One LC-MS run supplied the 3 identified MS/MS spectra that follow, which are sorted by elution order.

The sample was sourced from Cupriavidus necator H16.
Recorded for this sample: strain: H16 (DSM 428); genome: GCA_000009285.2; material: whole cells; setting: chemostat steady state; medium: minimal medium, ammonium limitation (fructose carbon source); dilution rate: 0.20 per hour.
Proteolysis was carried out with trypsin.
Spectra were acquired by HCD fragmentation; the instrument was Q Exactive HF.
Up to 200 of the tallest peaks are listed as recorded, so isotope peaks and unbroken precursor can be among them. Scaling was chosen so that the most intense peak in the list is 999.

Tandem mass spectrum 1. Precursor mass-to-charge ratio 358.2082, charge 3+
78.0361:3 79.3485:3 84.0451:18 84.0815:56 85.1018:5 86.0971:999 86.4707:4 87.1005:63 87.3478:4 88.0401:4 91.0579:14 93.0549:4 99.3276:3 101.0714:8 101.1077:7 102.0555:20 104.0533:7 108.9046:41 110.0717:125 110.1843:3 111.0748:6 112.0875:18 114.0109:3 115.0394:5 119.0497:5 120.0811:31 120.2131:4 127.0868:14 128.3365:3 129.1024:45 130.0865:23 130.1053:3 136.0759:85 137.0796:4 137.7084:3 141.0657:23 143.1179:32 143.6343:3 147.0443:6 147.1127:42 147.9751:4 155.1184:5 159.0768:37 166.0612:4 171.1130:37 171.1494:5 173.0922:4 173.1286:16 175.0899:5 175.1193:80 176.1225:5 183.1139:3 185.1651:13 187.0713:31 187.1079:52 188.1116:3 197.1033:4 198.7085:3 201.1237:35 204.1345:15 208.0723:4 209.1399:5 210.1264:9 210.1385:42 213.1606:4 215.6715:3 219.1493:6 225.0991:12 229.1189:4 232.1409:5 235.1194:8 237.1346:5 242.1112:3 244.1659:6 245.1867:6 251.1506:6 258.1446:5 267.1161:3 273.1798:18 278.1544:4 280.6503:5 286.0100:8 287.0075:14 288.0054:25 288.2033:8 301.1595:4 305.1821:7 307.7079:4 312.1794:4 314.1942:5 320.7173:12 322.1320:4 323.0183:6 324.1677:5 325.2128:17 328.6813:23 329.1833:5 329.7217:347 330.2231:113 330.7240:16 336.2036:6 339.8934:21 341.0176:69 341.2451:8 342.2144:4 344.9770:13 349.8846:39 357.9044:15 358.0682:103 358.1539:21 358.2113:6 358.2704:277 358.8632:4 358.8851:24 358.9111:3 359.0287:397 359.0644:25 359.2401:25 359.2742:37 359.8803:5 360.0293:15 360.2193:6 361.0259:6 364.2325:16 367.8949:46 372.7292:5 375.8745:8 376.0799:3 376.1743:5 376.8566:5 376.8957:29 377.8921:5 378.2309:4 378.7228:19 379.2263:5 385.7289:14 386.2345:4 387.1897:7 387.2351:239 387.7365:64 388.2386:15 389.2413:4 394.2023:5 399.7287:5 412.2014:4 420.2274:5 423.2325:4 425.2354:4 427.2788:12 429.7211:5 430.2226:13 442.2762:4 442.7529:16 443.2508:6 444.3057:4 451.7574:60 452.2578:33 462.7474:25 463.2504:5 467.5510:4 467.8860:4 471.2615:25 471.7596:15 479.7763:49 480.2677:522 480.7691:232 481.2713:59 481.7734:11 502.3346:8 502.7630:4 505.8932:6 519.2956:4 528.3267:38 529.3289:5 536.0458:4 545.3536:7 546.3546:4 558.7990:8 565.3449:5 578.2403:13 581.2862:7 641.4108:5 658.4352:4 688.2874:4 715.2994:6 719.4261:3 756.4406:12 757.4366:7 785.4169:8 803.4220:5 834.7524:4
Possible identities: {"IGEN[Deamidated]LTIRR": "99%"}
Formula: C45H81N15O15
Explained intensity: 57%
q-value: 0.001
Fragment assignments: 84.0451: imm(E-H2O); 86.0971: imm(L/I); 87.1005: imm(L/I) M+1; 102.0555: imm(E); 112.0875: imm(R-NH3); 143.1179: a2+; 159.0768: internal GE-CO; 171.1130: b2+; 175.1193: y1+; 176.1225: y1+ M+1; 187.0713: internal GE; 201.1237: internal N[Deamidated]L-CO; 229.1189: internal N[Deamidated]L; 273.1798: y4++; 314.1942: y2-NH3+; 320.7173: y5-H2O++; 329.7217: y5++; 330.2231: y5++ M+1; 330.7240: y5++ M+2; 358.2113: precursor+++; 378.7228: y6-NH3++; 379.2263: y6-NH3++ M+1; 387.2351: y6++; 387.7365: y6++ M+1; 388.2386: y6++ M+2; 427.2788: y3-NH3+; 442.7529: y7-H2O++; 443.2508: internal N[Deamidated]LTI; 444.3057: y3+; 451.7574: y7++; 452.2578: y7++ M+1; 471.2615: y8-H2O++; 471.7596: y8-H2O++ M+1; 480.2677: y8++; 480.7691: y8++ M+1; 481.2713: y8++ M+2; 481.7734: y8++ M+3; 528.3267: y4-NH3+; 529.3289: y4-NH3+ M+1; 545.3536: y4+; 546.3546: y4+ M+1; 641.4108: y5-NH3+; 658.4352: y5+; 756.4406: y6-NH3+

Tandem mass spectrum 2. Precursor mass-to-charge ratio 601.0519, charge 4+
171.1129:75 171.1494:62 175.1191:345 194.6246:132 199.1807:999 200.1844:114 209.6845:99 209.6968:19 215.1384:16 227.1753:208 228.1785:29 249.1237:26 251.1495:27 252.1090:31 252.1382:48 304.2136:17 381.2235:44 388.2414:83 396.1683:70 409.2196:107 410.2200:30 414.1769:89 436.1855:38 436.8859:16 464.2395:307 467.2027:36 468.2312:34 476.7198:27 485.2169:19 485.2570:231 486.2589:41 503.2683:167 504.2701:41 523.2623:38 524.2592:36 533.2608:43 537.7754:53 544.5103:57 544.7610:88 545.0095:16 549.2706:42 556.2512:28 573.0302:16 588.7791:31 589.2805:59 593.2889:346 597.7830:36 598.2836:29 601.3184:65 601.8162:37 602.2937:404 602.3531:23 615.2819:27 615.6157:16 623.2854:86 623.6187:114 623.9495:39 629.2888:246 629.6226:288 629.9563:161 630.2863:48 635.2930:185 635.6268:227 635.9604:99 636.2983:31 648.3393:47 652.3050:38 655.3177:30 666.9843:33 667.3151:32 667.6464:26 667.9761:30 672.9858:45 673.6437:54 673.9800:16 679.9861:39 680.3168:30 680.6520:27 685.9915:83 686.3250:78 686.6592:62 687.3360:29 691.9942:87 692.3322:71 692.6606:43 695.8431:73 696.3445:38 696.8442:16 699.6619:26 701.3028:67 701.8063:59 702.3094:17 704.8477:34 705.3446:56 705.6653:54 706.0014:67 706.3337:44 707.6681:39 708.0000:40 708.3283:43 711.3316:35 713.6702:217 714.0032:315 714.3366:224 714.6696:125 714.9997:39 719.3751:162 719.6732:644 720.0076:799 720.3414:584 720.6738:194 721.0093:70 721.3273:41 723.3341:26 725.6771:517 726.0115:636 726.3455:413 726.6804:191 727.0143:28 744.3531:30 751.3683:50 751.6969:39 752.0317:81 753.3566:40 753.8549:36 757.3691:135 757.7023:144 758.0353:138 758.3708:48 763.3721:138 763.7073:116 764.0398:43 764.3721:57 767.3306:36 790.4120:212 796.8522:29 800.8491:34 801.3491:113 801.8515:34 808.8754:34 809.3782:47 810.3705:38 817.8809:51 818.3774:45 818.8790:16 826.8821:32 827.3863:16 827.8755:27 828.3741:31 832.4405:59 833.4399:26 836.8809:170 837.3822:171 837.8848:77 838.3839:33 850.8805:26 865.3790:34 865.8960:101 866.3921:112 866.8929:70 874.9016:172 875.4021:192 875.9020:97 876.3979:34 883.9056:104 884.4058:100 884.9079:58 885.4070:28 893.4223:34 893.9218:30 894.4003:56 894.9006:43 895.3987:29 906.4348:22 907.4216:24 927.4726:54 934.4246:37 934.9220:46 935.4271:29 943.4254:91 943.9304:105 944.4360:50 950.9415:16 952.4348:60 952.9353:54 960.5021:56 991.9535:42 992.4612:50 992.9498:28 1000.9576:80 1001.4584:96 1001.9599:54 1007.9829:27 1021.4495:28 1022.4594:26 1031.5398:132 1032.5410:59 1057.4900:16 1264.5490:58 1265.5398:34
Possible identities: {"LITGIHNEDTIEQYRDN[Deamidated]GRR": "99%"}
Formula: C100H161N33O36
Explained intensity: 41%
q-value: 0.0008
Fragment assignments: 175.1191: y1+; 194.6246: y3++; 199.1807: a2+; 200.1844: a2+ M+1; 227.1753: b2+; 228.1785: b2+ M+1; 252.1382: y4++; 388.2414: y3+; 409.2196: internal TGIH; 410.2200: internal TGIH M+1; 485.2570: y4-H2O+; 486.2589: y4-H2O+ M+1; 503.2683: y4+; 504.2701: y4+ M+1; 524.2592: y8-H2O++; 533.2608: y8++; 544.5103: y18++++; 544.7610: y18++++ M+1; 545.0095: y18++++ M+2; 588.7791: y9-H2O++; 597.7830: y9++; 598.2836: y9++ M+1; 635.2930: y15+++; 635.6268: y15+++ M+1; 635.9604: y15+++ M+2; 636.2983: y15+++ M+3; 672.9858: y16+++; 691.9942: y17+++; 692.3322: y17+++ M+1; 692.6606: y17+++ M+2; 695.8431: y11-H2O++; 696.3445: y11-H2O++ M+1; 696.8442: y11-H2O++ M+2; 704.8477: y11++; 705.3446: y11++ M+1; 725.6771: y18+++; 726.0115: y18+++ M+1; 726.3455: y18+++ M+2; 726.6804: y18+++ M+3; 753.3566: y12-H2O++; 753.8549: y12-H2O++ M+1; 757.3691: y6-NH3+; 758.3708: y6-NH3+ M+1; 763.3721: y19+++; 763.7073: y19+++ M+1; 764.0398: y19+++ M+2; 764.3721: y19+++ M+3; 817.8809: y13-H2O++; 818.3774: y13-H2O++ M+1; 818.8790: y13-H2O++ M+2; 826.8821: y13++; 827.3863: y13++ M+1; 874.9016: y14-H2O++; 875.4021: y14-H2O++ M+1; 875.9020: y14-H2O++ M+2; 876.3979: y14-H2O++ M+3; 883.9056: y14++; 884.4058: y14++ M+1; 884.9079: y14++ M+2; 885.4070: y14++ M+3; 943.4254: y15-H2O++; 943.9304: y15-H2O++ M+1; 944.4360: y15-H2O++ M+2; 952.4348: y15++; 952.9353: y15++ M+1

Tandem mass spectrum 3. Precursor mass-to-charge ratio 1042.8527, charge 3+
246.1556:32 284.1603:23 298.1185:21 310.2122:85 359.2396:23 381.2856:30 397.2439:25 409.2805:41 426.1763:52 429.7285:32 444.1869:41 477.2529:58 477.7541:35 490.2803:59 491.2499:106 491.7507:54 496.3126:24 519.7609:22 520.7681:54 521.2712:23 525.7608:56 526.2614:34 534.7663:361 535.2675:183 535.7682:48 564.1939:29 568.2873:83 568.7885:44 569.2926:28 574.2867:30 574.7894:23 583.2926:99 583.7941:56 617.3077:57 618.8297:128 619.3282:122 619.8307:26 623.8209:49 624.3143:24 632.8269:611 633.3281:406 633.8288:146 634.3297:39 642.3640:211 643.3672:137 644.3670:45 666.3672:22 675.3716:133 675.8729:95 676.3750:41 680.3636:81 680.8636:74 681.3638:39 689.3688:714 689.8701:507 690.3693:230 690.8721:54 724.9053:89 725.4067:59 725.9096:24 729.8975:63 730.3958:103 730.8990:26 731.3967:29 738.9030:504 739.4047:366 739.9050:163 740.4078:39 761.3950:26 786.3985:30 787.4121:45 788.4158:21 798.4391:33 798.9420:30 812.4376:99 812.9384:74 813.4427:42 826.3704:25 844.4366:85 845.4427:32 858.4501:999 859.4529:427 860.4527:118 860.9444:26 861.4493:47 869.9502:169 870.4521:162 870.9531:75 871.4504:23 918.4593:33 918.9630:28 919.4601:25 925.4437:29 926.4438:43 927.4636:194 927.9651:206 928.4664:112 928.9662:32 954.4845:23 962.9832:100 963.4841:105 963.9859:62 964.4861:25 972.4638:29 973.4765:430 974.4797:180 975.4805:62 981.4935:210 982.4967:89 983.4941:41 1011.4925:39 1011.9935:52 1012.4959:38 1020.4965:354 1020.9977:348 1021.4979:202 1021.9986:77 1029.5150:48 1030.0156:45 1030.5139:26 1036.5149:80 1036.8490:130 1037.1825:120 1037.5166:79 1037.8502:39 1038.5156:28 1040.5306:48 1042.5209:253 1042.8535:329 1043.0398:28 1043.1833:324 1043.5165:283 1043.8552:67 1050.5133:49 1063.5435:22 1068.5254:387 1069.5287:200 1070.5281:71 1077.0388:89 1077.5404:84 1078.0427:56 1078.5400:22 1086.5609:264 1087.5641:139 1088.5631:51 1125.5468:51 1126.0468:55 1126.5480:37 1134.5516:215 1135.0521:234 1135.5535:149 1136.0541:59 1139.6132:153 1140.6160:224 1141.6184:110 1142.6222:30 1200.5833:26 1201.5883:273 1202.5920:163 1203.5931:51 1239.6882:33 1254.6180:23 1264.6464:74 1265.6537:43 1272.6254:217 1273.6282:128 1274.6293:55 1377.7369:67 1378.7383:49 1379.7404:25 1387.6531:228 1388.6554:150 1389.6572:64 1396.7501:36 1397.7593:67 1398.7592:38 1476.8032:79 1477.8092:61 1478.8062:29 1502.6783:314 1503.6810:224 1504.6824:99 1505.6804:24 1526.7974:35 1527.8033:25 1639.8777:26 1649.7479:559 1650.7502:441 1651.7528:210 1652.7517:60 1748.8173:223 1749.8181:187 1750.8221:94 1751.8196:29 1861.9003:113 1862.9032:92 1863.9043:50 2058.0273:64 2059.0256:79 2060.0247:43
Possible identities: {"RVTMELGGHSPVLVFDDADIDPAAEMLAR selected as M+1": "99%"}
Formula: C135H217N37O44S2
Explained intensity: 87%
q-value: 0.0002
Fragment assignments: 246.1556: y2+; 284.1603: internal SPV; 310.2122: internal PVL; 359.2396: y3+; 397.2439: internal SPVL; 409.2805: internal PVLV; 429.7285: y8++; 490.2803: y4+; 491.2499: b9++; 491.7507: b9++ M+1; 525.7608: b10-H2O++; 526.2614: b10-H2O++ M+1; 534.7663: b10++; 535.2675: b10++ M+1; 535.7682: b10++ M+2; 574.2867: b11-H2O++; 574.7894: b11-H2O++ M+1; 583.2926: b11++; 583.7941: b11++ M+1; 617.3077: b5+; 623.8209: b12-H2O++; 624.3143: b12-NH3++; 632.8269: b12++; 633.3281: b12++ M+1; 633.8288: b12++ M+2; 634.3297: b12++ M+3; 680.3636: b13-H2O++; 680.8636: b13-H2O++ M+1; 681.3638: b13-H2O++ M+2; 689.3688: b13++; 689.8701: b13++ M+1; 690.3693: b13++ M+2; 690.8721: b13++ M+3; 729.8975: b14-H2O++; 730.3958: b6+; 731.3967: b6+ M+1; 738.9030: b14++; 739.4047: b14++ M+1; 739.9050: b14++ M+2; 740.4078: b14++ M+3; 761.3950: y7+; 787.4121: b7+; 788.4158: b7+ M+1; 812.4376: b15++; 812.9384: b15++ M+1; 813.4427: b15++ M+2; 844.4366: b8+; 845.4427: b8+ M+1; 858.4501: y8+; 859.4529: y8+ M+1; 860.4527: y8+ M+2; 861.4493: y8+ M+3; 869.9502: b16++; 870.4521: b16++ M+1; 870.9531: b16++ M+2; 871.4504: b16++ M+3; 918.4593: b17-H2O++; 918.9630: b17-H2O++ M+1; 919.4601: b17-H2O++ M+2; 927.4636: b17++; 927.9651: b17++ M+1; 928.4664: b17++ M+2; 928.9662: b17++ M+3; 962.9832: b18++; 963.4841: b18++ M+1; 963.9859: b18++ M+2; 964.4861: b18++ M+3; 973.4765: y9+; 974.4797: y9+ M+1; 975.4805: y9+ M+2; 981.4935: b9+; 982.4967: b9+ M+1; 983.4941: b9+ M+2; 1011.4925: b19-H2O++; 1011.9935: b19-H2O++ M+1; 1012.4959: b19-H2O++ M+2; 1020.4965: b19++; 1020.9977: b19++ M+1; 1021.4979: b19++ M+2; 1021.9986: b19++ M+3; 1029.5150: y19++; 1030.0156: y19++ M+1; 1030.5139: y19++ M+2; 1036.5149: precursor-H2O+++; 1036.8490: precursor-H2O+++ M+1; 1037.1825: precursor-H2O+++ M+2; 1037.5166: precursor-H2O+++ M+3; 1040.5306: a10+; 1042.5209: precursor+++; 1042.8535: precursor+++ M+1; 1043.1833: precursor+++ M+2; 1043.5165: precursor+++ M+3; 1050.5133: b10-H2O+; 1068.5254: b10+; 1069.5287: b10+ M+1; 1070.5281: b10+ M+2; 1077.0388: b20++; 1077.5404: b20++ M+1; 1078.0427: b20++ M+2; 1078.5400: b20++ M+3; 1086.5609: y10+; 1087.5641: y10+ M+1; 1088.5631: y10+ M+2; 1125.5468: b21-H2O++; 1126.0468: b21-H2O++ M+1; 1126.5480: b21-H2O++ M+2; 1134.5516: b21++; 1135.0521: b21++ M+1; 1135.5535: b21++ M+2; 1136.0541: b21++ M+3; 1201.5883: y11+; 1202.5920: y11+ M+1; 1203.5931: y11+ M+2; 1254.6180: y12-H2O+; 1264.6464: b12+; 1265.6537: b12+ M+1; 1272.6254: y12+; 1273.6282: y12+ M+1; 1274.6293: y12+ M+2; 1377.7369: b13+; 1378.7383: b13+ M+1; 1379.7404: b13+ M+2; 1387.6531: y13+; 1388.6554: y13+ M+1; 1389.6572: y13+ M+2; 1476.8032: b14+; 1477.8092: b14+ M+1; 1478.8062: b14+ M+2; 1502.6783: y14+; 1503.6810: y14+ M+1; 1504.6824: y14+ M+2; 1505.6804: y14+ M+3; 1649.7479: y15+; 1650.7502: y15+ M+1; 1651.7528: y15+ M+2; 1652.7517: y15+ M+3; 1748.8173: y16+; 1749.8181: y16+ M+1; 1750.8221: y16+ M+2; 1751.8196: y16+ M+3; 1861.9003: y17+; 1862.9032: y17+ M+1; 1863.9043: y17+ M+2; 2058.0273: y19+; 2059.0256: y19+ M+1; 2060.0247: y19+ M+2